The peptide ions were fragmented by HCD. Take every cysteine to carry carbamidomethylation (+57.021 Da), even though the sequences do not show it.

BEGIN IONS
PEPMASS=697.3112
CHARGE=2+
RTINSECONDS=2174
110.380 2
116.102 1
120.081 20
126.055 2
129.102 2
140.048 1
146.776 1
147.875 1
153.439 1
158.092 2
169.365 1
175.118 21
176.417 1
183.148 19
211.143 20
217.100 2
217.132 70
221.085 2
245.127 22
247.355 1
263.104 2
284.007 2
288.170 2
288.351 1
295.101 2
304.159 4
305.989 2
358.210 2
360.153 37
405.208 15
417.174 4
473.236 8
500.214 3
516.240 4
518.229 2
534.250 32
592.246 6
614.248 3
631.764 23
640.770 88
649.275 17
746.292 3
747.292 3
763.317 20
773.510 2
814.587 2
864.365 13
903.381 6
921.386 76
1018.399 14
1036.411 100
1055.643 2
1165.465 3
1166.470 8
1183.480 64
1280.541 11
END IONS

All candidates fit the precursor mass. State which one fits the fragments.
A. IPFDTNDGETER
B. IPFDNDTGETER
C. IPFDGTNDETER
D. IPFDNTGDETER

Option C. How many b and y ions match? 13 for A, 13 for B, 16 for C and 14 for D.

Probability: 99%
Annotation:
ion	m/z
imm(F)	120.081
y1-NH3	158.092
y1	175.118
a2	183.148
b2	211.143
internal PF-CO	217.132
internal PF	245.127
y2	304.159
b3	358.210
internal PFD	360.153
y3	405.208
internal PFDG	417.174
b4	473.236
y4-H2O	516.240
y4	534.250
y10²⁺	592.246
y11-H2O²⁺	631.764
y11²⁺	640.770
y5	649.275
y6-NH3	746.292
y6	763.317
y7	864.365
y8-H2O	903.381
y8	921.386
y9-H2O	1018.399
y9	1036.411
y10-H2O	1165.465
y10	1183.480
y11	1280.541